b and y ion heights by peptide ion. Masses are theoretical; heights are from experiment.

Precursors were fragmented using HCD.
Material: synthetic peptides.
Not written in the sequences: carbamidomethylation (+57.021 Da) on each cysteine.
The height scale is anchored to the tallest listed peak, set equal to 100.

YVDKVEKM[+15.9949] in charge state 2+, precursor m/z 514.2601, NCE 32
166.053|50 (y1)
263.139|26 (b2)
294.148|32 (y2)
325.681|8 (y5++)
378.166|11 (b3)
383.194|21 (y6++)
423.191|23 (y3)
432.728|24 (y7++)
506.261|8 (b4)
522.259|26 (y4)
605.329|18 (b5)
650.354|21 (y5)
734.372|13 (b6)
765.381|100 (y6)
862.467|6 (b7)
864.450|26 (y7)

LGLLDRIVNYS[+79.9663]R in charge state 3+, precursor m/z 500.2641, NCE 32
171.113|100 (b2)
175.119|51 (y1)
253.094|35 (y3++)
284.197|32 (b3)
334.708|17 (b6++)
494.242|26 (y7++)
668.409|37 (b6)
781.493|28 (b7)
987.477|27 (y7)

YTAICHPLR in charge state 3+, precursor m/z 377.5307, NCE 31
175.119|35 (y1)
193.132|5 (y3++)
261.661|16 (y4++)
265.118|5 (b2)
288.203|8 (y2)
341.676|33 (y5++)
385.256|100 (y3)
398.218|14 (y6++)
433.737|15 (y7++)
484.261|8 (y8++)
522.315|60 (y4)
682.345|94 (y5)
795.429|28 (y6)
866.466|3 (y7)

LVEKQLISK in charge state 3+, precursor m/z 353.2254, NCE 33
147.113|66 (y1)
213.160|11 (b2)
234.145|100 (y2)
347.229|32 (y3)
358.737|3 (y6++)
423.258|3 (y7++)
460.313|26 (y4)
588.372|22 (y5)
598.356|11 (b5)
716.466|22 (y6)
845.509|13 (y7)

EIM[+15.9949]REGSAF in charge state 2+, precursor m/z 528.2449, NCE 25
166.086|100 (y1)
237.123|40 (y2)
243.134|8 (b2)
324.155|2 (y3)
366.671|1 (b6++)
381.177|4 (y4)
390.169|2 (b3)
407.182|2 (y7++)
410.187|6 (b7++)
445.705|8 (b8++)
463.724|4 (y8++)
546.270|3 (b4)
666.321|15 (y6)
675.313|4 (b5)
732.334|4 (b6)
813.356|39 (y7)
819.367|20 (b7)
890.404|40 (b8)

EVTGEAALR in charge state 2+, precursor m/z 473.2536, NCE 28
175.119|7 (y1)
229.118|15 (b2)
288.203|6 (y2)
330.166|1 (b3)
359.198|15 (y7++)
359.240|15 (y3)
430.277|48 (y4)
559.320|22 (y5)
616.341|58 (y6)
717.389|100 (y7)
816.457|2 (y8)

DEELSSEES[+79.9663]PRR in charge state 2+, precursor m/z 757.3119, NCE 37
175.119|32 (y1)
245.077|100 (b2)
374.119|74 (b3)
428.273|17 (y3)
487.203|8 (b4)
574.235|3 (b5)
595.271|3 (y4)
940.388|5 (y7)
1027.420|12 (y8)
1140.505|3 (y9)